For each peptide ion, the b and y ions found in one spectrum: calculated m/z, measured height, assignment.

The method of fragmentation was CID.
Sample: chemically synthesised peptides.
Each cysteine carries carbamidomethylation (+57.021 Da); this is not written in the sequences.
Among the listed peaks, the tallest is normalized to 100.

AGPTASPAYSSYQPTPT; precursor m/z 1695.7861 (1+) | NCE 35
543.277[1] (y5),
582.288[2] (b7),
653.325[2] (b8),
706.341[1] (y6),
793.373[1] (y7),
816.389[8] (b9),
880.405[6] (y8),
903.421[8] (b10),
990.453[4] (b11),
1043.468[9] (y9),
1114.505[1] (y10),
1153.516[20] (b12),
1211.558[39] (y11),
1281.575[100] (b13),
1298.590[15] (y12),
1369.627[3] (y13),
1378.627[8] (b14),
1479.675[37] (b15),
1567.728[22] (y15),
1576.728[5] (b16),
1624.749[2] (y16)

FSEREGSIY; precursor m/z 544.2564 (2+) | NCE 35
182.081[36] (y1),
235.108[14] (b2),
295.165[17] (y2),
325.151[1] (b5++),
353.661[1] (b6++),
364.150[1] (b3),
382.197[3] (y3),
397.177[3] (b7++),
427.206[7] (y7++),
439.219[4] (y4),
453.719[35] (b8++),
470.722[3] (y8++),
520.251[11] (b4),
568.261[2] (y5),
649.294[7] (b5),
706.315[8] (b6),
724.362[7] (y6),
793.348[37] (b7),
853.405[15] (y7),
906.432[100] (b8),
940.437[6] (y8)

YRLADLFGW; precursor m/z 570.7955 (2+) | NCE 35
205.097[22] (y1),
262.119[53] (y2),
310.164[1] (b5++),
320.172[7] (b2),
409.187[28] (y3),
433.256[4] (b3),
440.240[2] (b7++),
468.751[5] (b8++),
489.264[1] (y8++),
504.293[16] (b4),
522.271[9] (y4),
619.320[15] (b5),
637.298[7] (y5),
708.335[2] (y6),
732.404[41] (b6),
821.419[9] (y7),
879.472[100] (b7),
936.494[57] (b8),
977.520[1] (y8)

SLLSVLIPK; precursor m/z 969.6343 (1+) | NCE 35
314.207[7] (b3),
357.250[10] (y3),
401.239[2] (b4),
470.334[11] (y4),
500.308[21] (b5),
569.402[2] (y5),
613.392[100] (b6),
656.434[5] (y6),
726.476[50] (b7),
769.518[4] (y7),
823.529[4] (b8),
882.602[1] (y8)

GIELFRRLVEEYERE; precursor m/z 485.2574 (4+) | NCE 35
148.060[1] (y1),
171.113[3] (b2),
217.106[1] (y3++),
298.637[2] (y4++),
300.155[1] (b3),
304.162[1] (y2),
329.203[1] (b8+++),
362.226[1] (b9+++),
363.159[1] (y5++),
405.240[1] (b10+++),
408.207[1] (y9+++),
413.239[1] (b4),
427.680[1] (y6++),
433.204[7] (y3),
436.759[1] (b7++),
448.254[3] (b11+++),
460.241[1] (y10+++),
493.301[1] (b8++),
502.609[1] (b12+++),
509.263[1] (y11+++),
542.835[1] (b9++),
545.623[1] (b13+++),
546.958[4] (y12+++),
560.308[1] (b5),
589.972[100] (y13+++),
596.267[4] (y4),
597.656[2] (b14+++),
607.356[3] (b10++),
611.807[1] (y9++),
627.667[1] (y14+++),
671.878[23] (b11++),
725.310[1] (y5),
753.409[1] (b12++),
819.934[1] (y12++),
854.353[1] (y6),
872.510[1] (b7),
884.455[1] (y13++)

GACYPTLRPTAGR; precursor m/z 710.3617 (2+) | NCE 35
232.140[3] (y2),
289.096[51] (b3),
303.178[5] (y3),
329.193[9] (y6++),
385.735[9] (y7++),
404.225[5] (y4),
436.259[8] (y8++),
452.160[9] (b4),
460.226[1] (b8++),
484.785[37] (y9++),
501.278[100] (y5),
508.753[3] (b9++),
549.213[9] (b5),
559.277[5] (b10++),
566.317[40] (y10++),
594.795[4] (b11++),
623.306[8] (b12++),
646.332[62] (y11++),
650.260[8] (b6),
657.379[11] (y6),
681.851[19] (y12++),
763.344[7] (b7),
770.463[6] (y7),
871.511[5] (y8),
919.445[60] (b8),
968.564[25] (y9),
1016.498[4] (b9),
1117.546[7] (b10),
1131.627[3] (y10),
1188.583[6] (b11),
1245.604[34] (b12),
1291.658[1] (y11),
1362.695[1] (y12)

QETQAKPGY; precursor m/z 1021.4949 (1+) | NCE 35
336.155[9] (y3),
359.156[14] (b3),
464.250[52] (y4),
487.215[14] (b4),
535.287[20] (y5),
558.252[100] (b5),
663.346[1] (y6),
686.347[96] (b6),
764.394[71] (y7),
783.400[8] (b7),
840.421[10] (b8),
893.436[4] (y8)

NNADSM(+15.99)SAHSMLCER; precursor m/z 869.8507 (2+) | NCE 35
300.130[6] (b3),
304.162[1] (y2),
415.157[9] (b4),
464.192[36] (y3),
466.707[4] (y7++),
502.189[4] (b5),
502.226[4] (y8++),
516.196[2] (b10++),
577.276[24] (y4),
581.716[4] (b11++),
619.260[2] (y10++),
638.258[2] (b12++),
649.225[5] (b6),
662.776[51] (y11++),
708.317[46] (y5),
718.274[5] (b13++),
720.289[23] (y12++),
736.257[9] (b7),
755.808[44] (y13++),
795.349[100] (y6),
807.294[23] (b8),
812.829[18] (y14++),
932.408[97] (y7),
944.353[35] (b9),
1003.445[35] (y8),
1031.385[19] (b10),
1090.477[56] (y9),
1162.425[16] (b11),
1237.512[12] (y10),
1275.509[24] (b12),
1324.544[25] (y11),
1435.540[3] (b13),
1439.571[14] (y12),
1510.608[5] (y13),
1564.583[10] (b14)

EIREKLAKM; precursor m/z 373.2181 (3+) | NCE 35
150.058[9] (y1),
175.099[1] (y3++),
200.121[3] (b3++),
231.641[14] (y4++),
243.134[1] (b2),
278.153[2] (y2),
295.688[4] (y5++),
328.690[1] (b5++),
349.190[11] (y3),
360.210[2] (y6++),
385.232[3] (b6++),
399.235[1] (b3),
420.751[5] (b7++),
438.260[10] (y7++),
462.274[12] (y4),
484.798[100] (b8++),
528.278[2] (b4),
656.373[4] (b5),
719.412[1] (y6),
769.457[1] (b6),
840.494[1] (b7)

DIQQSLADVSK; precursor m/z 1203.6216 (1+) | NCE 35
333.213[1] (y3),
357.177[5] (b3),
448.240[20] (y4),
485.235[12] (b4),
519.277[36] (y5),
572.267[22] (b5),
632.361[27] (y6),
685.352[24] (b6),
719.393[41] (y7),
756.389[37] (b7),
847.452[15] (y8),
871.416[36] (b8),
970.484[54] (b9),
975.511[60] (y9),
1057.516[25] (b10),
1088.595[100] (y10)

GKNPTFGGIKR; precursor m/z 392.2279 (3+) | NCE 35
152.111[1] (y2++),
175.119[4] (y1),
186.124[25] (b2),
199.113[1] (b4++),
237.163[1] (y4++),
249.637[1] (b5++),
265.674[4] (y5++),
300.167[9] (b3),
303.214[7] (y2),
323.171[1] (b6++),
339.208[5] (y6++),
397.219[1] (b4),
416.298[1] (y3),
436.735[1] (b9++),
438.259[54] (y8++),
473.319[4] (y4),
495.280[100] (y9++),
498.267[1] (b5),
500.782[1] (b10++),
530.341[9] (y5),
559.327[1] (y10++),
645.336[1] (b6),
677.409[5] (y6),
759.378[1] (b8),
778.457[1] (y7)

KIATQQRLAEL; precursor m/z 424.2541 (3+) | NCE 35
132.102[6] (y1),
157.115[1] (b3++),
242.186[1] (b2),
261.145[4] (y2),
271.668[2] (b5++),
301.187[1] (y5++),
313.223[1] (b3),
332.182[2] (y3),
335.698[2] (b6++),
365.216[1] (y6++),
413.748[6] (b7++),
414.271[6] (b4),
429.246[1] (y7++),
445.266[2] (y4),
470.290[7] (b8++),
479.769[1] (y8++),
505.809[26] (b9++),
515.288[3] (y9++),
542.330[1] (b5),
570.330[100] (b10++),
601.367[2] (y5),
670.388[1] (b6),
729.425[2] (y6),
826.489[1] (b7),
857.484[1] (y7),
1010.611[1] (b9),
1029.569[1] (y9)